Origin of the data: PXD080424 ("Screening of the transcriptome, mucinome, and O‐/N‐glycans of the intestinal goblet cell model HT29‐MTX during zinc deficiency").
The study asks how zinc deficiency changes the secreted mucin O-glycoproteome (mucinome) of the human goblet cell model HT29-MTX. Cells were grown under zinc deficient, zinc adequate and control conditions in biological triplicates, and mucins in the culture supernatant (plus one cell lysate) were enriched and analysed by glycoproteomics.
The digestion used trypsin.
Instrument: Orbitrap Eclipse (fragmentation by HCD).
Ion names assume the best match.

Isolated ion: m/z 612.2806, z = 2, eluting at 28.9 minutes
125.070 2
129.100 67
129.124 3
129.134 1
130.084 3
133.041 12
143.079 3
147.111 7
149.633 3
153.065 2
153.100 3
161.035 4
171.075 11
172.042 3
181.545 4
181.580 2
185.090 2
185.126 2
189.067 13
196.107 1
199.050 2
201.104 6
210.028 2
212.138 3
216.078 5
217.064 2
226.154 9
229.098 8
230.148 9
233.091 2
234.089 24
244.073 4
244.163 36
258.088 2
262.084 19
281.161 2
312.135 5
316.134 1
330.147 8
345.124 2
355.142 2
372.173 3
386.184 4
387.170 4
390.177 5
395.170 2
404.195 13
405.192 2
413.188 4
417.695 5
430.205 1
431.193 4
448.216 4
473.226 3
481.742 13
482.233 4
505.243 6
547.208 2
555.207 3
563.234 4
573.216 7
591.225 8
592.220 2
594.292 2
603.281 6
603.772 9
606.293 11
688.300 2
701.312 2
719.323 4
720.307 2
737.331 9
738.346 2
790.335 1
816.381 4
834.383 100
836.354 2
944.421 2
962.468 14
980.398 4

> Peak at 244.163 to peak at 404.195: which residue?
Gap of 160.032 observed, consistent with residue mass 160.031 for cysteine (C) with carbamidomethylation.

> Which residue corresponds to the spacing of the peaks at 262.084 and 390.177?
Observed difference: 128.093. Matching residue: lysine (K). Residue mass: 128.095.

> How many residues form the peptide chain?
10 residues in total.

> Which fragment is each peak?
y1 +K at 147.111 | y2 +P at 244.163 | y3 +C[Carbamidomethyl] at 404.195 | y4 +T at 505.243 | y5 +T at 606.293 | y6 +M at 737.331 | y7 +P at 834.383 | y7²⁺ at 417.695 | y8 +K at 962.468 | y8²⁺ at 481.742 | b2 +C[Carbamidomethyl]T at 262.084 | b3 +K at 390.177 | b6 +PMT at 719.323 | b8 +TC[Carbamidomethyl] at 980.398 | y1-H2O at 129.100 | y1-NH3 at 130.084 | y2-H2O at 226.154 | y3-H2O at 386.184 | y3-NH3 at 387.170 | y6-NH3 at 720.307 | y7-H2O at 816.381 | y8-NH3²⁺ at 473.226 | b2-H2O at 244.073 | b3-H2O at 372.173 | b6-H2O at 701.312 | a1 at 133.041 | a2 at 234.089 | parent-H2O²⁺ at 603.281 | parent-NH3²⁺ at 603.772 | int(PM-CO) at 201.104 | int(TK-H2O) at 212.138 | int(PM) at 229.098 | int(TK) at 230.148 | int(C[Carbamidomethyl]P) at 258.088 | int(PMT-H2O) at 312.135 | int(PMT) at 330.147 | int(PMTT) at 431.193 | int(PMTTC[Carbamidomethyl]) at 591.225

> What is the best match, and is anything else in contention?
C[Carbamidomethyl]TKPMTTC[Carbamidomethyl]PK (0.99)

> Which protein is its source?
Mucin-5AC (MUC5AC, P98088), residues 697 to 706.

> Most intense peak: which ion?
At m/z 834.383 the ion is y7, which denotes the last 7 residues (PMTTCPK), charge 1+.

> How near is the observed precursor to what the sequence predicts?
Against the calculated m/z of 612.2827, the error is -3.4 ppm.